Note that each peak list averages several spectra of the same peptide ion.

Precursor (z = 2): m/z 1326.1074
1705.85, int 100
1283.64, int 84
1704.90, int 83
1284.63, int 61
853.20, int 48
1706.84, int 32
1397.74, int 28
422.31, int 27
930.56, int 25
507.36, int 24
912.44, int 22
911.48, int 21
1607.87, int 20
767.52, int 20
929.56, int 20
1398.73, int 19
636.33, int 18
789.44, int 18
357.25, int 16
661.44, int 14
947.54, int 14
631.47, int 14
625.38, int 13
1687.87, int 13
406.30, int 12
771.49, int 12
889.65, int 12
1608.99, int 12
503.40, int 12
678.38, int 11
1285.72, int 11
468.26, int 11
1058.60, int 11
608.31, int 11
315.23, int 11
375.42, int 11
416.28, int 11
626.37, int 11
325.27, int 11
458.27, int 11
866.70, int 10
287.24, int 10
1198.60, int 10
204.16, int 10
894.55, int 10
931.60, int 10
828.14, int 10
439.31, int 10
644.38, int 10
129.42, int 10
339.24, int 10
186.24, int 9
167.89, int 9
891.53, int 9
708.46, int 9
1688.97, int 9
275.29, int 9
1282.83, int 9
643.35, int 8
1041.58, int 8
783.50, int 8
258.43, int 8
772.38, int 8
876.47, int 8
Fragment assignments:
m/z 275.29: y2
m/z 406.30: y3
m/z 507.36: y4
m/z 636.33: y5
m/z 767.52: y6
m/z 1058.60: y8
m/z 1283.64: y10
m/z 1397.74: y11
m/z 1607.87: y13
m/z 1704.90: y14
m/z 853.20: y14 2+
m/z 1282.83: y23 2+
m/z 287.24: b3
m/z 661.44: b7
m/z 789.44: b8
m/z 947.54: b10
m/z 912.44: y7-H2O
m/z 1041.58: y8-NH3
m/z 1687.87: y14-NH3
m/z 894.55: y15-H2O 2+
m/z 357.25: b4-NH3
m/z 458.27: b5-NH3
m/z 643.35: b7-H2O
m/z 644.38: b7-NH3
m/z 771.49: b8-H2O
m/z 929.56: b10-H2O
m/z 930.56: y7 or b10-NH3
m/z 1284.63: y10 isotope
m/z 1398.73: y11 isotope
m/z 1608.99: y13 isotope
m/z 1688.97: y14-NH3 isotope
m/z 1705.85: y14 isotope
Candidate: SAQSTGEQGTPPLNPQQYMETMQK (firm, 99%)
Modifications: none
Molecular formula: C110H175N31O41S2
Calculated mass: 2650.2003 Da
Residues the ladder does not order: A2-Q3, S4-E7, G9-T10, P12-L13, P15-Q16, Q17-Y18, Q23-K24

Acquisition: Sample source (organism): Zea mays. Fragment ions were generated by HCD. Fragments were measured at unit resolution, so match them within 0.5 m/z.